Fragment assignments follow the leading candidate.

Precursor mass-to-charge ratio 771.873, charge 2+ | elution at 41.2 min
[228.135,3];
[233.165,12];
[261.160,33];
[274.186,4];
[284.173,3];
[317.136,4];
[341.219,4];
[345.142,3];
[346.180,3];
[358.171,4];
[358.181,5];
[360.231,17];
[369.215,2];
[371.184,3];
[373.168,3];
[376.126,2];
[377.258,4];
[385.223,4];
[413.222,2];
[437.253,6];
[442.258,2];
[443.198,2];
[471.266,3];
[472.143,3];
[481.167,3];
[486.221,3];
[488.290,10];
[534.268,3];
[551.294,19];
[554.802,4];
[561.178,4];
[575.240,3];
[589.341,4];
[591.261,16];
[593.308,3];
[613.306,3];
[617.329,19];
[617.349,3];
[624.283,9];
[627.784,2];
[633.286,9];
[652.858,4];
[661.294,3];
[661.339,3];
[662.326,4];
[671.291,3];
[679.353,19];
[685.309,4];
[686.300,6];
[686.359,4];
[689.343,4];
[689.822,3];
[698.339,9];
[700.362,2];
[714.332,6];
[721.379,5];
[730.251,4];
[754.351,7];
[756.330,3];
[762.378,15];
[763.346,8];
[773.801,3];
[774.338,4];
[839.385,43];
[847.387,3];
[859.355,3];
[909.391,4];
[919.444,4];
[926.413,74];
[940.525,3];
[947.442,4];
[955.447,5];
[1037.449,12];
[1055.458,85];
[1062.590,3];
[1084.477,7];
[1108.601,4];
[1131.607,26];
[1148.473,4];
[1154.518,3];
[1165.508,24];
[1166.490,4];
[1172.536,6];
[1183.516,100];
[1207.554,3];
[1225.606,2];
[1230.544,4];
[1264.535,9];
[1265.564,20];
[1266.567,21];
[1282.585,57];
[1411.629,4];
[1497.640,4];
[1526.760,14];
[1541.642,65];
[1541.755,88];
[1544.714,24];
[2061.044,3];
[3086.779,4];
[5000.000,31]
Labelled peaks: 274.186 is y2, 437.253 is y3, 551.294 is y4, 679.353 is y5, 839.385 is y6, 926.413 is y7, 1055.458 is y8, 1183.516 is y9, 1282.585 is y10, 698.339 is y11++, 261.160 is b2, 360.231 is b3, 488.290 is b4, 617.329 is b5, 534.268 is y4-NH3, 662.326 is y5-NH3, 909.391 is y7-NH3, 1037.449 is y8-H2O, 1165.508 is y9-H2O, 1166.490 is y9-NH3, 1265.564 is y10-NH3, 633.286 is y10-NH3++, 689.822 is y11-NH3++, 471.266 is b4-NH3, 233.165 is a2, 228.135 is internal VQ, 341.219 is internal LVQ, 345.142 is internal QES, 376.126 is internal SC[+57.0215]Q, 1266.567 is y10-NH3 M+1
Assignment: FLVQESC[+57.0215]QNYVR
P(correct): 99%
Next best: n/a
PTMs: carbamidomethylation on C7; Chemical formula: C67H103N19O21S; Calculated mass: 1541.7297 Da; Cleavages seen: 10 of 11; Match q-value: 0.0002; Observed mass: 1541.731 Da; Order not shown by the fragments: V11-R12

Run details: The sample material stems from Adineta vaga. The sample: material: whole animal soluble protein extract. Digestion of the proteins employed trypsin. MS instrument: timsTOF Pro.